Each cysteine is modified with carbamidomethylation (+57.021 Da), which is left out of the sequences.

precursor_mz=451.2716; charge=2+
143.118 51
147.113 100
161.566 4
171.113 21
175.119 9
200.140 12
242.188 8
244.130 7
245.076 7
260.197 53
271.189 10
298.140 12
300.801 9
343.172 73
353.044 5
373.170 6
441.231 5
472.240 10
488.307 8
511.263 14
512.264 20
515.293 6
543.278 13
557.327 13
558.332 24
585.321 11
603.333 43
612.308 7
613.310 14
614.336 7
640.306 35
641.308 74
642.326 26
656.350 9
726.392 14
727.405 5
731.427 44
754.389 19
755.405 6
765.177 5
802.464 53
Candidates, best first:
- VAKDEVIK (prob. 0.99)
Modified residues: none
Molecular formula: C40H72N10O13
Calculated monoisotopic mass: 900.5280 Da
Mass error: +0.7 ppm
Intensity explained: 51%
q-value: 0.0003
Source protein: 3-alpha-hydroxysteroid dehydrogenase (Akr1c9, P23457)
Residues: 29-36
Protein's organism: Rattus norvegicus
Neutral mass: 900.529 Da
Order not shown by the fragments: none
Annotated peaks: 147.113 is y1, 802.464 is y7, 260.197 is y2, 143.118 is a2, 731.427 is y6, 603.333 is y5, 171.113 is b2, 543.278 is b5, 200.140 is internal AK, 585.321 is y5-H2O, 472.240 is internal KDEV, 488.307 is y4, 242.188 is y2-H2O, 244.130 is internal KD, 245.076 is internal DE, 373.170 is internal KDE
Probable second peptide in the scan: RADPAELK/2 at m/z 450.25, with 343.172 is b3, 511.263 is b5, 557.327 is y5, 640.306 is b6

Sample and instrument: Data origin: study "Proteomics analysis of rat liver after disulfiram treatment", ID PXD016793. The sample is from Rattus norvegicus. Proteins were subjected to digestion with trypsin. Acquired on Q Exactive with HCD.